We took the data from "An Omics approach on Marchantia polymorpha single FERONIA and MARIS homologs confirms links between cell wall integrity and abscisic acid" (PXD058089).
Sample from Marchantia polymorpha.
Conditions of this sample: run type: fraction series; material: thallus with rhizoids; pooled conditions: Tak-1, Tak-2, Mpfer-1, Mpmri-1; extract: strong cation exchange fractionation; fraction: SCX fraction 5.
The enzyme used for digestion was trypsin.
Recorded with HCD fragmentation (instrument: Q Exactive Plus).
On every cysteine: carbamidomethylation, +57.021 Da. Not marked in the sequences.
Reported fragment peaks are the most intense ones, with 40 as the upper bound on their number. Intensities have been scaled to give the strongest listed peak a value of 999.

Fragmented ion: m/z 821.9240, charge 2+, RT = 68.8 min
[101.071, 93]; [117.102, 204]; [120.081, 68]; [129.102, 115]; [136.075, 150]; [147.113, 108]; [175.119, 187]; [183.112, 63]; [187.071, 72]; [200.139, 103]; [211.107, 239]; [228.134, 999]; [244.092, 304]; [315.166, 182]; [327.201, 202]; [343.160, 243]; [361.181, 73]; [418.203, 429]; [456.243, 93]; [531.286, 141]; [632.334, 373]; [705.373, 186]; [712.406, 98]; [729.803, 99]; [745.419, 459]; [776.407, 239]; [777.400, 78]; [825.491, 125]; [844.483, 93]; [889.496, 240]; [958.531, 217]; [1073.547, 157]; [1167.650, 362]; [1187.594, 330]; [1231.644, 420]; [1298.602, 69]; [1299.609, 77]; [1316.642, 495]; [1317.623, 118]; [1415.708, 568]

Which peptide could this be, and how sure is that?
{"VQVENDNVLTIGGER": "99%"}

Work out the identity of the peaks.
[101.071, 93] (imm Q); [117.102, 204] (?); [120.081, 68] (?); [129.102, 115] (?); [136.075, 150] (?); [147.113, 108] (?); [175.119, 187] (y1+); [183.112, 63] (?); [187.071, 72] (int(GE)); [200.139, 103] (a2+); [211.107, 239] (b2-NH3+); [228.134, 999] (b2+); [244.092, 304] (int(EN)); [315.166, 182] (?); [327.201, 202] (b3+); [343.160, 243] (int(VEN)); [361.181, 73] (y3+); [418.203, 429] (y4+); [456.243, 93] (b4+); [531.286, 141] (y5+); [632.334, 373] (y6+); [705.373, 186] (?); [712.406, 98] (?); [729.803, 99] (?); [745.419, 459] (y7+); [776.407, 239] (?); [777.400, 78] (?); [825.491, 125] (?); [844.483, 93] (y8+); [889.496, 240] (?); [958.531, 217] (y9+); [1073.547, 157] (y10+); [1167.650, 362] (?); [1187.594, 330] (y11+); [1231.644, 420] (?); [1298.602, 69] (?); [1299.609, 77] (y12-NH3+); [1316.642, 495] (y12+); [1317.623, 118] (?); [1415.708, 568] (y13+)

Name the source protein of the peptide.
SHSP domain-containing protein (AXG93_2912s1170, A0A176WFV3), residues 105 to 119; number of other genes with the same peptide: 3.